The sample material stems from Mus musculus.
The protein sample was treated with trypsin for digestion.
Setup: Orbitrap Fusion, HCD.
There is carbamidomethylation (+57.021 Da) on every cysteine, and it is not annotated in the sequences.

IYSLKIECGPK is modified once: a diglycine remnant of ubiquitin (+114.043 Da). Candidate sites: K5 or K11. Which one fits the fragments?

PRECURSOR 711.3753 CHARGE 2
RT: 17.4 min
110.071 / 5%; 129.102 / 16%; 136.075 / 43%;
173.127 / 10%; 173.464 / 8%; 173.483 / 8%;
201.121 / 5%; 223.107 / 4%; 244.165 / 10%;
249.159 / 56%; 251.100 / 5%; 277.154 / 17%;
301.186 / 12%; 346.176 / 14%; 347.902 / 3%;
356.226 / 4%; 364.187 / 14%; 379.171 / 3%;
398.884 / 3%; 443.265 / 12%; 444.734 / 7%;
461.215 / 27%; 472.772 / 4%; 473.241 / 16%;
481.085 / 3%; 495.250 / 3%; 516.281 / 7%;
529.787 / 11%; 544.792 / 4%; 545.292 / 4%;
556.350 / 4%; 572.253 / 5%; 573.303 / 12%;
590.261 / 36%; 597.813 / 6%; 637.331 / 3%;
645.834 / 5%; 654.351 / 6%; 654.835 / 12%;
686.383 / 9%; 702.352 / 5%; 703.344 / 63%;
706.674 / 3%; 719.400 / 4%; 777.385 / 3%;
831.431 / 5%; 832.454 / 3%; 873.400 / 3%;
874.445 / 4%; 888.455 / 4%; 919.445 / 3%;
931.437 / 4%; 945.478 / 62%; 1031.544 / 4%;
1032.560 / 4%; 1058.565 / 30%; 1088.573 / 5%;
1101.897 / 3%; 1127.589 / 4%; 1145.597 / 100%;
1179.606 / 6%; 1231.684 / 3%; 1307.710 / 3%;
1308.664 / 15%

Take y(4)+ at 461.215, y(5)+ at 590.261 and y(6)+ at 703.344: this evidence fits K5 and not K11. The modified residue is K5: IYSLK(+114.04)IECGPK.

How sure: 0.99
Ions assigned: 129.102 [y(1)-H2O+] | 136.075 [imm Y] | 173.127 [internal-SL-CO] | 201.121 [internal-SL] | 223.107 [internal-YS-CO] | 244.165 [y(2)+] | 249.159 [a(2)+] | 251.100 [internal-YS] | 277.154 [b(2)+] | 301.186 [y(3)+] | 346.176 [b(3)-H2O+] | 364.187 [b(3)+] | 461.215 [y(4)+] | 473.241 [y(7)++] | 529.787 [y(8)++] | 572.253 [y(5)-H2O+] | 573.303 [y(9)++] | 590.261 [y(5)+] | 645.834 [y(10)-H2O++] | 654.835 [y(10)++] | 703.344 [y(6)+] | 719.400 [b(5)+] | 945.478 [y(7)+] | 1058.565 [y(8)+] | 1127.589 [y(9)-H2O+] | 1145.597 [y(9)+] | 1308.664 [y(10)+]